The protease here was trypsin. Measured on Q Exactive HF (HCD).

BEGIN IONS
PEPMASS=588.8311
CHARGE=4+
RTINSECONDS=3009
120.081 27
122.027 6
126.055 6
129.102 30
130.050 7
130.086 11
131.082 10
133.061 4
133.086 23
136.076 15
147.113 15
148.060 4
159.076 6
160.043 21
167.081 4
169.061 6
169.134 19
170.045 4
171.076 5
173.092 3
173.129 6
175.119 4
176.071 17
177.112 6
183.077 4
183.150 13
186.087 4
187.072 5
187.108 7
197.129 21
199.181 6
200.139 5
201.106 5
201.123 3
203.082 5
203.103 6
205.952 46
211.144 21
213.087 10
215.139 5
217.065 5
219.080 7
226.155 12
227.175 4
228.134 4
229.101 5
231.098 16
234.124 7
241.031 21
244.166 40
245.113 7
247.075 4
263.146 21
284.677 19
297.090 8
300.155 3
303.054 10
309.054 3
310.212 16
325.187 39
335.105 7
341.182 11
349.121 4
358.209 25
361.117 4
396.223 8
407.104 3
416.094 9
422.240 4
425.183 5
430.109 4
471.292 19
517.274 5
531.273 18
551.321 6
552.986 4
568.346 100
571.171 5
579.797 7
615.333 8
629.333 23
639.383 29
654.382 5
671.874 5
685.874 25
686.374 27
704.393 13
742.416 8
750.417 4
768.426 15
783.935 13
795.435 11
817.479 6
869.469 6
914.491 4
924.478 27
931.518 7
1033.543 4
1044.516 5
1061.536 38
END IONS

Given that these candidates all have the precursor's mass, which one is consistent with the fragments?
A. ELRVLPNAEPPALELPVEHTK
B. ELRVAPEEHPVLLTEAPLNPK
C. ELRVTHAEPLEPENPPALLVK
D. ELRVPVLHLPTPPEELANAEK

Best fit: B

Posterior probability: 99%
Annotated peaks: y5 568.346 | y2 244.166 | b6-17^2 325.187 | b9 1061.536 | y1-18 129.102 | y6 639.383 | b12^2 M+1 686.374 | b8 924.478 | b12^2 685.874 | y3 358.209 | b11^2 629.333 | internal-PV 197.129 | internal-PL 211.144 | y5^2 284.677 | y4 471.292 | internal-PV-28 169.134 | b9^2 531.273 | internal-PVL 310.212 | internal-TE 231.098 | y1 147.113 | y7 768.426 | internal-PL-28 183.150 | b14-18^2 783.935 | y2-18 226.155 | y3-17 341.182 | b7 795.435 | y1-17 130.086 | internal-TE-18 213.087 | b13^2 742.416 | internal-APLN 396.223 | b10^2 579.797 | internal-TE-28 203.103 | y8 869.469 | internal-LL-28 199.181 | b9-17 1044.516 | a2 215.139 | internal-LN-28 200.139 | internal-LL 227.175 | y7-18 750.417 | internal-PLNP 422.240 | a9 1033.543 | internal-LN 228.134